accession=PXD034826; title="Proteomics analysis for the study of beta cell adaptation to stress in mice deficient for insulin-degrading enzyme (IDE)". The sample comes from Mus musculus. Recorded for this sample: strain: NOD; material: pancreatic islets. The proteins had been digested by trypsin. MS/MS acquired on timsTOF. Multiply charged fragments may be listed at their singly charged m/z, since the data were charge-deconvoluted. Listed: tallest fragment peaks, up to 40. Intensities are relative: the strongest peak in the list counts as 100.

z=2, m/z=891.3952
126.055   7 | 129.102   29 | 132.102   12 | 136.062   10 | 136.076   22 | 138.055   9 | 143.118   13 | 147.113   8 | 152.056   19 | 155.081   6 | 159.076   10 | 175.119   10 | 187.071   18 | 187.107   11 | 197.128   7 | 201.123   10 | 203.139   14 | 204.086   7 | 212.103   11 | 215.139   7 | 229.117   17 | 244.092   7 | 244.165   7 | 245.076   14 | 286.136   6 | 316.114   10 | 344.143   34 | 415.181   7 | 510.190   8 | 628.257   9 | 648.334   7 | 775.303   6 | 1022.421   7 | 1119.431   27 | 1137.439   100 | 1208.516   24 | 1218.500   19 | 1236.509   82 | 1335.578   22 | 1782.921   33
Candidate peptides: {"EDGAHPADTQDVVEDAL": "99%"}
Mods: none | Formula: C73H112N20O32 | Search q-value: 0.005 | Protein: Thioredoxin-related transmembrane protein 4 (Tmx4, Q8C0L0) | Protein positions: 307-323 | Measured neutral mass: 1780.776 Da | Residues whose order the peaks leave open: E1-D2, G3-H5, P6-Q10, E14-D15
Peak labels: 132.102 (y1) | 159.076 (internal AD-CO) | 187.071 (internal AD) | 201.123 (internal VE-CO) | 203.139 (y2) | 229.117 (internal VE) | 244.092 (internal QD) | 245.076 (b2) | 316.114 (internal EDA) | 344.143 (internal VED) | 415.181 (internal VEDA) | 510.190 (b5) | 628.257 (internal PADTQD) | 775.303 (b8-H2O) | 1022.421 (b10) | 1119.431 (b11-H2O) | 1137.439 (b11) | 1208.516 (a12) | 1218.500 (b12-H2O) | 1236.509 (b12) | 1335.578 (b13)